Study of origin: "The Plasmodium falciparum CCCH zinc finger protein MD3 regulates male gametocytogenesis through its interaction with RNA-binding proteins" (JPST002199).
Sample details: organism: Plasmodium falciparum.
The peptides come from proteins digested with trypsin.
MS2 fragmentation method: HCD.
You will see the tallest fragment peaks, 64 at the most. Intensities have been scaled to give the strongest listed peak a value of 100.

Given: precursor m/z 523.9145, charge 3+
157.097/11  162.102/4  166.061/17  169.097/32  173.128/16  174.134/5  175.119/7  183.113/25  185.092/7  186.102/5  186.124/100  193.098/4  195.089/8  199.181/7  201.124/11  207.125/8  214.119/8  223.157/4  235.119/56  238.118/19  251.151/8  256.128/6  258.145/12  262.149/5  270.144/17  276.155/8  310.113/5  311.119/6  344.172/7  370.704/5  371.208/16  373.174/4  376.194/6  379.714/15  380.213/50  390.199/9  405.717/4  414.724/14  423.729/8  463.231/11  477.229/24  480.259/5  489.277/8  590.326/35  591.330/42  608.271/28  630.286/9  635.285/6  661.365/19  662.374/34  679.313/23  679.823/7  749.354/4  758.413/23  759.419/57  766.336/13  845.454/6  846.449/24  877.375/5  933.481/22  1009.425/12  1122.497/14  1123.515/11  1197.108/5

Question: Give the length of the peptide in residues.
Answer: It has 14 residues.

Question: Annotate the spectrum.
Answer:
y2+ +EK 276.16
y3+ +N 390.20
y4+ +S 477.23
y5+ +M 608.27
y6+ +A 679.31
y7+ +S 766.34
y9+ +DQ 1009.43
y10+ +L 1122.50
y11++ +H 630.29
b2+ +NV 214.12
y2-H2O+ 258.15
y3-NH3+ 373.17
y8-NH3+ 877.38
a2+ 186.12
internal PHLD 463.23

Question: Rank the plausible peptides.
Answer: NVPHLDQSAMSNEK
Reliability: near certain, 99%